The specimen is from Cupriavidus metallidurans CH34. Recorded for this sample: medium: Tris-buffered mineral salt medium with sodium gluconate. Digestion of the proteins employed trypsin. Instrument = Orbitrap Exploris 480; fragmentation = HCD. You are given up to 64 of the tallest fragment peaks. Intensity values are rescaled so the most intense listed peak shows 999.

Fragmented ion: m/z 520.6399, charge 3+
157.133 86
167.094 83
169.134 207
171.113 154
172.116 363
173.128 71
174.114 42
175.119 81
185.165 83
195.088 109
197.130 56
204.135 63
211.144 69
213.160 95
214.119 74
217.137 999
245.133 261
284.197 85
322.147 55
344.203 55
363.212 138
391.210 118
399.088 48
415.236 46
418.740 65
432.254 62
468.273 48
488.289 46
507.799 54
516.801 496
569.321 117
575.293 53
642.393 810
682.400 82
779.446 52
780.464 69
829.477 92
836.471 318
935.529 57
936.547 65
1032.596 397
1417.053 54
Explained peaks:
y1	175.119
y4	432.254
y6	642.393
y7	779.446
y8	836.471
y8++	418.740
y9	935.529
y9++	468.273
y10	1032.596
y10++	516.801
b2	245.133
b3	344.203
b4	415.236
y10-H2O++	507.799
a2	217.137
int. GH-CO	167.094
int. PV-CO	169.134
int. VA	171.113
int. IV-CO	185.165
int. GH	195.088
int. PV	197.130
int. LP	211.144
int. IV	213.160
int. IVA	284.197
int. PVGH	391.210
Candidate sequences: {"MIVALPVGHPLSIGR": "99%"}
Chemical formula: C71H122N20O17S
Intensity explained: 76%
Bond coverage: 10 of 14
Residues the ladder does not order: M1-I2, P10-L11, S12-G14